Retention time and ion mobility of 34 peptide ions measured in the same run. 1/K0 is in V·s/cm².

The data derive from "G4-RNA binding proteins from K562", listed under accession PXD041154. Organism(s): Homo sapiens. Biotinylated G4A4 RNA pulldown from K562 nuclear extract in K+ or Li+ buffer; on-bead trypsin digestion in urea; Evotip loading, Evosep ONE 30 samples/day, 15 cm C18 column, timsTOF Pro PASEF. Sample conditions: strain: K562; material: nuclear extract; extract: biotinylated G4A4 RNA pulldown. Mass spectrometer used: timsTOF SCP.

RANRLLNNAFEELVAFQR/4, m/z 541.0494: 35.4 min, 1/K0 0.830
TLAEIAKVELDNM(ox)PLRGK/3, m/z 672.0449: 27.1 min, 1/K0 0.912
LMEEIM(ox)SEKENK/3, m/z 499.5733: 13.8 min, 1/K0 0.804
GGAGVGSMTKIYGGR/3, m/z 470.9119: 18.2 min, 1/K0 0.766
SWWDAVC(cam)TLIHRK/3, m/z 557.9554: 40.2 min, 1/K0 0.793
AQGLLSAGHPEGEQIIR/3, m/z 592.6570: 21.4 min, 1/K0 0.851
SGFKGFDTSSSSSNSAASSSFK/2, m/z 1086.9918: 19.9 min, 1/K0 1.184
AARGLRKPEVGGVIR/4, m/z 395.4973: 12.4 min, 1/K0 0.773
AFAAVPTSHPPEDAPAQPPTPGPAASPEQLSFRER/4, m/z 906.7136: 24.5 min, 1/K0 1.075
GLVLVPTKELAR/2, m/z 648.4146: 23.6 min, 1/K0 1.004
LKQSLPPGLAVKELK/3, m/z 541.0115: 19.8 min, 1/K0 0.860
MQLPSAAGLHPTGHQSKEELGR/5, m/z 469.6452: 17.9 min, 1/K0 0.820
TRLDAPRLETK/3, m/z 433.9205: 13.2 min, 1/K0 0.754
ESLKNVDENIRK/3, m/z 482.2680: 12.6 min, 1/K0 0.774
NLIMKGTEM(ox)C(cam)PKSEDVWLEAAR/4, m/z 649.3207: 25.9 min, 1/K0 0.890
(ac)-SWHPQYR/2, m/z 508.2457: 19.0 min, 1/K0 0.852
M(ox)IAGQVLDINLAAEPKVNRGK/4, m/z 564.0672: 24.9 min, 1/K0 0.830
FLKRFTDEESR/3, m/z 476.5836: 14.4 min, 1/K0 0.794
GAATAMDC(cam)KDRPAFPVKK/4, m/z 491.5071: 13.9 min, 1/K0 0.775
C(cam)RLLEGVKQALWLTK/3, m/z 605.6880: 31.2 min, 1/K0 0.860
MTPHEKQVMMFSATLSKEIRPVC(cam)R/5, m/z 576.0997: 27.9 min, 1/K0 0.880
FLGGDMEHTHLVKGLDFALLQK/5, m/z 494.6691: 32.4 min, 1/K0 0.836
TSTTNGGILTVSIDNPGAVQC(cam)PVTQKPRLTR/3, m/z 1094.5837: 25.4 min, 1/K0 1.151
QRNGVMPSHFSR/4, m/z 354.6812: 11.8 min, 1/K0 0.701
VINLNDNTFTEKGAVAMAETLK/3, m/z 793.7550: 34.7 min, 1/K0 1.024
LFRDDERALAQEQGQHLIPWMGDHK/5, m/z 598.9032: 28.1 min, 1/K0 0.871
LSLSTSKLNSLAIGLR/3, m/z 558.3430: 30.8 min, 1/K0 0.847
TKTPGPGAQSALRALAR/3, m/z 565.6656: 18.3 min, 1/K0 0.890
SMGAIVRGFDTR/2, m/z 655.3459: 22.9 min, 1/K0 0.992
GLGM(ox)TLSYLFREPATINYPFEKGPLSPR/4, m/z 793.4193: 41.6 min, 1/K0 1.040
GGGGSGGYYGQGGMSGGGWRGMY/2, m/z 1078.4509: 28.8 min, 1/K0 1.146
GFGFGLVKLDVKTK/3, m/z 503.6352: 29.3 min, 1/K0 0.785
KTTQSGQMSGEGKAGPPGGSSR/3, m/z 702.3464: 7.1 min, 1/K0 0.923
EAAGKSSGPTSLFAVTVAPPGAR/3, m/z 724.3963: 28.8 min, 1/K0 1.048